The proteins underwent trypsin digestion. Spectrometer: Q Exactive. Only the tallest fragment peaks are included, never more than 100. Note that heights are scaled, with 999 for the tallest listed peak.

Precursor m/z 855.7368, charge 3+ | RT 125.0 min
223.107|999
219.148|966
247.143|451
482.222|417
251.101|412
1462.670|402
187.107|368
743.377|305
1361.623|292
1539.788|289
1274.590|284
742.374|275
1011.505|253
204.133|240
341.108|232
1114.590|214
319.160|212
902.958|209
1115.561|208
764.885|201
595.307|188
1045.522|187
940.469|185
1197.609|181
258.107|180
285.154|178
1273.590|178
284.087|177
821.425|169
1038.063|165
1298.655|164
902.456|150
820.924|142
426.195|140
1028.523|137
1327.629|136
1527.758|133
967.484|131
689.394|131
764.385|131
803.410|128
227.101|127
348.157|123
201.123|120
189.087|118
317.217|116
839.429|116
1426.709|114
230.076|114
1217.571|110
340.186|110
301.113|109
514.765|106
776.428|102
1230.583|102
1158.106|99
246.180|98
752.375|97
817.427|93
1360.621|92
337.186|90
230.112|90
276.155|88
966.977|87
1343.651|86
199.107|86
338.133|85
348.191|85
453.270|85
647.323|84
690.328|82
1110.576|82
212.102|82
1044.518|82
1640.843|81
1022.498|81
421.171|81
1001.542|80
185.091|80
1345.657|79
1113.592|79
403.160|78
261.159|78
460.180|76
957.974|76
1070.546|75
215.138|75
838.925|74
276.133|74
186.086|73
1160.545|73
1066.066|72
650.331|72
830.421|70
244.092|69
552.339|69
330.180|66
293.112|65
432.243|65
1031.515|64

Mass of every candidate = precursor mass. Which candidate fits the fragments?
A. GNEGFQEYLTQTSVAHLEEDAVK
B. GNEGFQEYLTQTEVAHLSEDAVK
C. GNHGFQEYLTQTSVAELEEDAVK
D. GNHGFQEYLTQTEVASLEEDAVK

A: GNEGFQEYLTQTSVAHLEEDAVK. Series b and y, matched ions: 18 for A, 14 for B, 7 for C and 7 for D.

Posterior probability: 98%
What each peak is:
1011.51,y9
341.11,b4-NH3
902.96,y16^2+ iso1
764.89,y14^2+ iso1
940.47,y8
1197.61,y11
284.09,b3-NH3
821.43,y15^2+ iso1
1298.66,y12
902.46,y16^2+
820.92,y15^2+
1527.76,y14
967.48,y17^2+ iso1
764.39,y14^2+
803.41,y7
317.22,y3
1426.71,y13
301.11,b3
246.18,y2
966.98,y17^2+
690.33,y6
1110.58,y10
1640.84,y15
1022.50,y18-NH3^2+
957.97,y17-H2O^2+
432.24,y4